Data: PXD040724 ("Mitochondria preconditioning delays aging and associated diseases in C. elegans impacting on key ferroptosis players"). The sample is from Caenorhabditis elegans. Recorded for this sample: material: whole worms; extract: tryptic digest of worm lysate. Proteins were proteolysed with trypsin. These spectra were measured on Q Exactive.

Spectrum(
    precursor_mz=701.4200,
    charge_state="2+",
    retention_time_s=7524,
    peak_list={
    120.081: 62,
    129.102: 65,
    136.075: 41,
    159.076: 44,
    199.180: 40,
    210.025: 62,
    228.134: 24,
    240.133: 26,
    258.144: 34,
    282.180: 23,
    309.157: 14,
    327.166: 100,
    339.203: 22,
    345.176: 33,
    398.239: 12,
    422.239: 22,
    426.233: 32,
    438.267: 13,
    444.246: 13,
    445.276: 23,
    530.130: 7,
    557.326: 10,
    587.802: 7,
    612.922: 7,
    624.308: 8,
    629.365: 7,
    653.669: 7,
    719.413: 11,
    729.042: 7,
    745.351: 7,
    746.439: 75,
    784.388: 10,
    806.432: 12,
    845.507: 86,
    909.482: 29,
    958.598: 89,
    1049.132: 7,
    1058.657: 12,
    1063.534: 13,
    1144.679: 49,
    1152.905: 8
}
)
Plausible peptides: {"TGVSVLVSTLNIAK": "99%"}
Molecular formula: C62H112N16O20 | Precursor error: +1.1 ppm | Share of listed intensity explained: 56% | Bond coverage: 7 of 13 | Measured neutral mass: 1400.825 Da
Fragment annotation: b4-H2O at 327.166, y9 at 958.598, y8 at 845.507, y7 at 746.439, y1-H2O at 129.102, b2 at 159.076, b3 at 258.144, b4 at 345.176, b5-H2O at 426.233, b3-H2O at 240.133, int. LN at 228.134, y4 at 445.276, b5 at 444.246, b6 at 557.326